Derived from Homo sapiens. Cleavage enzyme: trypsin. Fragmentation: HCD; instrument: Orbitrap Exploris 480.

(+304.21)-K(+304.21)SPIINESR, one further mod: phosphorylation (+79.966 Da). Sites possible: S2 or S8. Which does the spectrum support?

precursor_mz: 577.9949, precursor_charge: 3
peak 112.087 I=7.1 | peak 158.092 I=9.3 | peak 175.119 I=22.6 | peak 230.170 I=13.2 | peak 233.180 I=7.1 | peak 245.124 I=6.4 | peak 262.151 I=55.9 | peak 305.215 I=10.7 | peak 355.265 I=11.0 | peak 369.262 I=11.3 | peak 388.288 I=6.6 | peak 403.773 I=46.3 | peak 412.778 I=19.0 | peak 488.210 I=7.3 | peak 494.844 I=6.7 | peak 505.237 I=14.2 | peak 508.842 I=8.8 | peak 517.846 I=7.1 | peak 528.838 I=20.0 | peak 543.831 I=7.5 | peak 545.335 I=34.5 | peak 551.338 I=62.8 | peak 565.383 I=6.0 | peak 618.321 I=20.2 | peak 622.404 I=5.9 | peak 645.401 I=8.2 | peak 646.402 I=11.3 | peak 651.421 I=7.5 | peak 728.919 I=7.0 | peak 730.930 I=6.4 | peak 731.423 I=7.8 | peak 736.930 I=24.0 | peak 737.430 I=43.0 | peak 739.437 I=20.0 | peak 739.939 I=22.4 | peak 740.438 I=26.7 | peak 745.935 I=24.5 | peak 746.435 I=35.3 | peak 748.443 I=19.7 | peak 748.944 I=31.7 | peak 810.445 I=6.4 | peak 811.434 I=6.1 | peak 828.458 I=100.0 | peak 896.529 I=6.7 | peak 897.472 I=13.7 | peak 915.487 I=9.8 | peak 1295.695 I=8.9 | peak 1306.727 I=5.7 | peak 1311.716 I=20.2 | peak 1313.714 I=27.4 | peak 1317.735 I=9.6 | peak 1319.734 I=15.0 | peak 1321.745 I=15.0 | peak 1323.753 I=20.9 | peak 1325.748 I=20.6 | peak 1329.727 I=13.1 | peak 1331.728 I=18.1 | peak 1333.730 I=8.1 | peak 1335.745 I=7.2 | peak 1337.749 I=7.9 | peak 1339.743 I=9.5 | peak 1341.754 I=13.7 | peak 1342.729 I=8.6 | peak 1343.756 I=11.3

With the modification on S2 there is a fit to y2 at 262.151, y5 at 618.321 and y7 at 828.458; with it on S8 there is not. So it is S2: (+304.21)-K(+304.21)S(+79.97)PIINESR.

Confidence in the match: confident, 99%
Ion assignments: 112.087 imm R-17; 158.092 y1-17; 175.119 y1; 245.124 y2-17; 262.151 y2; 305.215 whole tag; 369.262 b1^2; 403.773 b2-98^2; 488.210 y4-17; 505.237 y4; 508.842 b4-98^2; 545.335 precursor-98^3; 565.383 b5-98^2; 618.321 y5; 622.404 b6-98^2; 810.445 y7-18; 811.434 y7-17; 828.458 y7; 897.472 y8-98